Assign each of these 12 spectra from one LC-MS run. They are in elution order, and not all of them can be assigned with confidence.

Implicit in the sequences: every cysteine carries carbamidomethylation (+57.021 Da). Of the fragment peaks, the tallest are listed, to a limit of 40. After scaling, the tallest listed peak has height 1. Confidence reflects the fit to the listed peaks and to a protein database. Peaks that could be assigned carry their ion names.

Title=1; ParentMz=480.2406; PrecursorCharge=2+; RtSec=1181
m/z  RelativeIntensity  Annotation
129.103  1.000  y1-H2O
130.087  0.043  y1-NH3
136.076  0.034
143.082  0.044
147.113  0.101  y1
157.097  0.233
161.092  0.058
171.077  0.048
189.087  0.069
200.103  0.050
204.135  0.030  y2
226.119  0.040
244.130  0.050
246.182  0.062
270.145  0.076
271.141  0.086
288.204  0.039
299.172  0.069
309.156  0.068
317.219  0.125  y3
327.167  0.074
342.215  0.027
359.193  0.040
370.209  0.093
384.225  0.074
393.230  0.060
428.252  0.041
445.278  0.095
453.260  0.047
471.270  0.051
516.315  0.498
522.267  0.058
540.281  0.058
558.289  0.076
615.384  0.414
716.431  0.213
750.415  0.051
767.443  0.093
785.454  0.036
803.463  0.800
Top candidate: RMHCGLGK selected as M+1 (prob. 20%); or YQQHDIR (prob. 15%)
More than one sequence is compatible with the scan.
Precursor neutral mass: 958.467 Da (M+1 peak)

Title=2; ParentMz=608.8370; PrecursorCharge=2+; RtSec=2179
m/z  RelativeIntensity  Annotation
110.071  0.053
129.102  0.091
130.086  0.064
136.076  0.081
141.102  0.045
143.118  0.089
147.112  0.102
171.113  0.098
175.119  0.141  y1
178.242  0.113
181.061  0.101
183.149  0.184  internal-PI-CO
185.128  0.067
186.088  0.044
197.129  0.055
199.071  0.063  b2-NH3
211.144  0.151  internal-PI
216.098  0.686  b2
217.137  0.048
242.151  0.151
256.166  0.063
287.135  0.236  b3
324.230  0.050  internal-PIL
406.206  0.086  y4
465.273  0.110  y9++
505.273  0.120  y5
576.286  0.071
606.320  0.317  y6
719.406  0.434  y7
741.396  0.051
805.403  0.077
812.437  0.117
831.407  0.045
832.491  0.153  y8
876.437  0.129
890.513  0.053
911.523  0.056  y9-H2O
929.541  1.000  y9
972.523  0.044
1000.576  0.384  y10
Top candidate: SQAPILTVSGSR selected as M+1 (prob. 99%)
Chemical formula: C51H90N16O18
Calculated mass: 1214.6619 Da
Precursor neutral mass: 1215.659 Da (M+1 peak)

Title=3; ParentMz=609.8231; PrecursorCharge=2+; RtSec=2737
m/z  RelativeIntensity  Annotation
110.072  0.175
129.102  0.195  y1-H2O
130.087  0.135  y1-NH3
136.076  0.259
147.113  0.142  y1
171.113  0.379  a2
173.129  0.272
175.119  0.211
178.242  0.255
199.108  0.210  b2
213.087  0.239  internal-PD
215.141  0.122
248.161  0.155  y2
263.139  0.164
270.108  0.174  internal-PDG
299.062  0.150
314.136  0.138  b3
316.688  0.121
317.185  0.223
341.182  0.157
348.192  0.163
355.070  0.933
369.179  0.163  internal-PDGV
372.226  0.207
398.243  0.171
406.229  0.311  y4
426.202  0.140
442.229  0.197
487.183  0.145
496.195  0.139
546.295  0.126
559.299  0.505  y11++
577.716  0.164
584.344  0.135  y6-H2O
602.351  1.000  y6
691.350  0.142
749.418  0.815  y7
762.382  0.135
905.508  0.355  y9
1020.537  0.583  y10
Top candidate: TPDGVFPVGTTK (prob. 99%)
Chemical formula: C55H87N13O18
Calculated mass: 1217.6292 Da
Precursor neutral mass: 1217.632 Da

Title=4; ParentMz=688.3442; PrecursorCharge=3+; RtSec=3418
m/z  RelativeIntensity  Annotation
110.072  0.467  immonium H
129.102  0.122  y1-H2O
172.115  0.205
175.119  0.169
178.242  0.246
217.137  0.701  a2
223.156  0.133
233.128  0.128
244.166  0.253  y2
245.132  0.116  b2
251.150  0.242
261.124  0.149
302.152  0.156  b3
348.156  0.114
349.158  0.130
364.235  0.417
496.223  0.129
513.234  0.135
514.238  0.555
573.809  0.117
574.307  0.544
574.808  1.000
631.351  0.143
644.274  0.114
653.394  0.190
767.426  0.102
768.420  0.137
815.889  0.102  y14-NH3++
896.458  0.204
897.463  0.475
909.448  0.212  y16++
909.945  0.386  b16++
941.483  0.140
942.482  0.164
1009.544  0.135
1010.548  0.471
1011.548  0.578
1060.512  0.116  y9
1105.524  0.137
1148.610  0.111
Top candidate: MIGLQTDKDGFFQEAHPK selected as M+1 (prob. 50%)
Precursor neutral mass: 2062.011 Da (M+1 peak)

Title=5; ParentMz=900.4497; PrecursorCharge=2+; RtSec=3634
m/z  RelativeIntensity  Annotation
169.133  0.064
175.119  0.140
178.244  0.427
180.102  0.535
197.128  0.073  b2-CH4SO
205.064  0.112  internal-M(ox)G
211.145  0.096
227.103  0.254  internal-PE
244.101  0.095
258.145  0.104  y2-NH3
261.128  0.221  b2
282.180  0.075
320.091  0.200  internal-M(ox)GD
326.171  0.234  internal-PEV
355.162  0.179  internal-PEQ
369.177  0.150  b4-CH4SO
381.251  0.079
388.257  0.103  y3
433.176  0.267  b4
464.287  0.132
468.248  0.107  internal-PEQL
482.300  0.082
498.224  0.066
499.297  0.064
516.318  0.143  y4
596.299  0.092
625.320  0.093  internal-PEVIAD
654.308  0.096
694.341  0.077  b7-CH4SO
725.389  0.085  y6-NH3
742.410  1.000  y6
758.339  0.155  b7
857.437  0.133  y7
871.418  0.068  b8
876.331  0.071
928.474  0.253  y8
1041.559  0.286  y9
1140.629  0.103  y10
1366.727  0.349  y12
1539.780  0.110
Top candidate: LM(ox)GDPEVIADPEQLQK selected as M+1 (prob. 99%)
Chemical formula: C77H127N19O28S
Calculated mass: 1797.8819 Da
Precursor neutral mass: 1798.885 Da (M+1 peak)

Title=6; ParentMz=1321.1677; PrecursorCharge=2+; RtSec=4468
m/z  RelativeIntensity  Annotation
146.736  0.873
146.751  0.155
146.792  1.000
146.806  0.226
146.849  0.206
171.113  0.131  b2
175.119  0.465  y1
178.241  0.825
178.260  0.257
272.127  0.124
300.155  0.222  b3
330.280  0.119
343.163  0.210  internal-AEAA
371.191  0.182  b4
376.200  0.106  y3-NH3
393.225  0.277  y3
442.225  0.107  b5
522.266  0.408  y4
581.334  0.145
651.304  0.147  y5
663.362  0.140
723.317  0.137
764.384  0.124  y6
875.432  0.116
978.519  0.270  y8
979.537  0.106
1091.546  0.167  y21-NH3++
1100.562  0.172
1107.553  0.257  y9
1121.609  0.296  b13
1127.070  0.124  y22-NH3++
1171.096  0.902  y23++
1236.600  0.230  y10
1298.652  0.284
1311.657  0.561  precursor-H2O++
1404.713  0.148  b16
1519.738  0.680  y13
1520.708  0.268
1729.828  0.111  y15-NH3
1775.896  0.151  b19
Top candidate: VAEAAPAGGAVARPGEEEITIEEFAR selected as M+1 (prob. 99%)
Chemical formula: C114H182N32O40
Calculated mass: 2639.3191 Da
Protein's organism: Moorella thermoacetica
Precursor neutral mass: 2640.321 Da (M+1 peak)

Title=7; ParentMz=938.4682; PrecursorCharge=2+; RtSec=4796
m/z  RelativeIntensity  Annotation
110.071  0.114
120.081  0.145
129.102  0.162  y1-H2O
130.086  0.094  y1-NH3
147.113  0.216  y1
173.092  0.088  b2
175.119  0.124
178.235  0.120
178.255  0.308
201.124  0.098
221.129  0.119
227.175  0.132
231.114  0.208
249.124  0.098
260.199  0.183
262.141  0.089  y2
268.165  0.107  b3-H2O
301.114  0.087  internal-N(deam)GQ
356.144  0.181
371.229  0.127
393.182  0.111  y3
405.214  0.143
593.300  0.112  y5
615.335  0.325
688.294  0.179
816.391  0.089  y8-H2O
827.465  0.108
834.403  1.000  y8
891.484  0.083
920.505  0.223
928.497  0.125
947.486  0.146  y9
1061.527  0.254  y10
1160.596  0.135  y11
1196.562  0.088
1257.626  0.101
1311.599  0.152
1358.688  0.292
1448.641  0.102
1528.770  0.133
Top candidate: ATIN(deam)GQEVNLPGSSLMDK selected as M+1 (prob. 80%); or ATINGQEVNLPGSSLMDK selected as M+2 (prob. 5%)
The 1 Da shift has two readings: isotope or deamidation.
Precursor neutral mass: 1874.922 Da (M+1 peak)

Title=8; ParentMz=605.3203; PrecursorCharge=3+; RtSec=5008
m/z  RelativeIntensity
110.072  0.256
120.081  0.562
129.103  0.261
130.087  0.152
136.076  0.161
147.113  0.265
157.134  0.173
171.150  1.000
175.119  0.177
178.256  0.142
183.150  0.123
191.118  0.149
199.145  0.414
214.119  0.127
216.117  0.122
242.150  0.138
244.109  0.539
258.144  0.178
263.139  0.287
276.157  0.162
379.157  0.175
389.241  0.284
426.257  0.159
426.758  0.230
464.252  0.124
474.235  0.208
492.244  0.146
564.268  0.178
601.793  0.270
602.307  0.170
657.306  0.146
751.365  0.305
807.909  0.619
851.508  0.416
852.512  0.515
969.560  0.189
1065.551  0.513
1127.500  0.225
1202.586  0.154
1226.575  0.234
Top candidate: no peptide assigned
Precursor neutral mass: 1812.939 Da

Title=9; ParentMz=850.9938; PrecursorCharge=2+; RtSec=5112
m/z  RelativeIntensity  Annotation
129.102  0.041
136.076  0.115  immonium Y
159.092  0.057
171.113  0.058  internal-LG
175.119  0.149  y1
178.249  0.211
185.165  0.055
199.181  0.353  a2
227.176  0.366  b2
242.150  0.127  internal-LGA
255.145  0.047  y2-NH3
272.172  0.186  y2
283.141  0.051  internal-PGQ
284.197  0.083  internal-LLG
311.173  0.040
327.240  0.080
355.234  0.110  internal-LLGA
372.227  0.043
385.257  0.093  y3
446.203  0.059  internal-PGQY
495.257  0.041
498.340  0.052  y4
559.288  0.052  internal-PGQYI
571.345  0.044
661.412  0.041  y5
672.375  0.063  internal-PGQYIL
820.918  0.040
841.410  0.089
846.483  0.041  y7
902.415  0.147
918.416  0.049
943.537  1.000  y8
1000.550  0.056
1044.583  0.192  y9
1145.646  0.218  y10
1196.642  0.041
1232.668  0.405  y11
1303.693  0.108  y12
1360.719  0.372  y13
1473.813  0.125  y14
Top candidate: LLLGASTTPGQYILPR selected as M+1 (prob. 99%)
Chemical formula: C78H130N20O22
Calculated mass: 1698.9669 Da
Precursor neutral mass: 1699.973 Da (M+1 peak)

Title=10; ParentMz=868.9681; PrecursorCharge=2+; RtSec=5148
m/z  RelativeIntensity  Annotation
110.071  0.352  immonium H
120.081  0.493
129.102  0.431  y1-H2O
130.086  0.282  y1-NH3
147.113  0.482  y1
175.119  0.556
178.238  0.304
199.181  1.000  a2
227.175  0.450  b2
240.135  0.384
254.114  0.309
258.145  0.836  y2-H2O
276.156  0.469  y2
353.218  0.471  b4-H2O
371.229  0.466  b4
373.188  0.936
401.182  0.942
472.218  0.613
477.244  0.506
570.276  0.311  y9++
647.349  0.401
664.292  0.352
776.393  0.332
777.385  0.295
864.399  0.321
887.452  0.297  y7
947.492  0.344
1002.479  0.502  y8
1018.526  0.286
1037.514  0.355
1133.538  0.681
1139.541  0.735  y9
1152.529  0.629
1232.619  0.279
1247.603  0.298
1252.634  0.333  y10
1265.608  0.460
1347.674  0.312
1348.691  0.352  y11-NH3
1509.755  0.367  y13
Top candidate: IIGSILHDYYTAIEK selected as M+1 (prob. 99%)
Chemical formula: C81H126N18O24
Calculated mass: 1734.9192 Da
Precursor neutral mass: 1735.922 Da (M+1 peak)

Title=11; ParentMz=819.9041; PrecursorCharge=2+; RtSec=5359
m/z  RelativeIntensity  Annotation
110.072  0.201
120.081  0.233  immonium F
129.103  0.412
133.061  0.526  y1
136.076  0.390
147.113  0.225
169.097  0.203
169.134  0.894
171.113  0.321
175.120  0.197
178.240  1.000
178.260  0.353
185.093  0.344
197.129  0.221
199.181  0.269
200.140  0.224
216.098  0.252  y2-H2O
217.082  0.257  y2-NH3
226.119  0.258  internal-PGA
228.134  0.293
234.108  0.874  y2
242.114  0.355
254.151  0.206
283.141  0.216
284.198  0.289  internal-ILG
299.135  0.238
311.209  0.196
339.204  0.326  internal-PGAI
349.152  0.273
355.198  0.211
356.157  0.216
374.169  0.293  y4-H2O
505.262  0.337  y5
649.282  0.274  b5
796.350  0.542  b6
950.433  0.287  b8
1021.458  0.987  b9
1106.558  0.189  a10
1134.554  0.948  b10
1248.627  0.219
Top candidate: KEFEDFPGAILGTTN (prob. 99%)
Chemical formula: C74H111N17O25
Calculated mass: 1637.7937 Da
Precursor neutral mass: 1637.794 Da

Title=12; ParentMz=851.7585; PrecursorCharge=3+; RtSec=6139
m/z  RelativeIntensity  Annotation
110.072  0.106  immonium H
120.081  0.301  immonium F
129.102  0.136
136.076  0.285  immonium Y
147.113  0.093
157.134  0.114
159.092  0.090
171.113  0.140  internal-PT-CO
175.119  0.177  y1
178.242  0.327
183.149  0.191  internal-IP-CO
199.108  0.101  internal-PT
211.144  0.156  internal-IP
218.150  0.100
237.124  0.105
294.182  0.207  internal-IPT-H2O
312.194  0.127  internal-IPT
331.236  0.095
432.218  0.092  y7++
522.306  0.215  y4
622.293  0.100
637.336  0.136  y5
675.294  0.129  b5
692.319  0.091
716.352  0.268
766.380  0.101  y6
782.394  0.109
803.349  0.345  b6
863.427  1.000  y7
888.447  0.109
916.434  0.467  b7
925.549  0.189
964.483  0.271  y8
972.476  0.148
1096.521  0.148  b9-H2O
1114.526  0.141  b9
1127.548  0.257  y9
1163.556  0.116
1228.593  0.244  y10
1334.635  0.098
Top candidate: FFNEHQIPTPLTYTPEDFLSR selected as M+1 (prob. 99%)
Chemical formula: C119H170N28O35
Calculated mass: 2551.2383 Da
Precursor neutral mass: 2552.254 Da (M+1 peak)

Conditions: Species: Moorella thermoacetica ATCC 39073. Recorded for this sample: strain: ATCC 39073. The proteins underwent trypsin digestion. Instrument: Orbitrap Fusion Lumos; fragmentation: HCD.